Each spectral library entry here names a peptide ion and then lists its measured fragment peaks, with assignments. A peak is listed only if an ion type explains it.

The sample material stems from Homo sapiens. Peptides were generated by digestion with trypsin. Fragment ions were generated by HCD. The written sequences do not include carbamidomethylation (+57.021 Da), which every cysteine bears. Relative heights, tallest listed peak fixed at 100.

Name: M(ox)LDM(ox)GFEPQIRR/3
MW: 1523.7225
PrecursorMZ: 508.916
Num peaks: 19
120.0811 21 imm. F
175.1192 42 y1
197.1286 12 b2-CH4SO
233.1320 81 a2
261.1277 11 b2
335.2114 66 y5(2+)
399.7336 12 y6(2+)
473.2670 15 y7(2+)
487.5811 16 parent-CH4SO(3+)
487.9169 22 parent-CH4SO(3+) isotope
501.7782 56 y8(2+)
543.2969 72 y9-CH4SO(2+)
575.2958 62 y9(2+)
600.8102 100 y10-CH4SO(2+)
632.8096 66 y10(2+)
652.3906 17 y5-NH3
657.3531 21 y11-CH4SO(2+)
669.4172 10 y5
689.3564 24 y11(2+)
Estimated confidence: 99%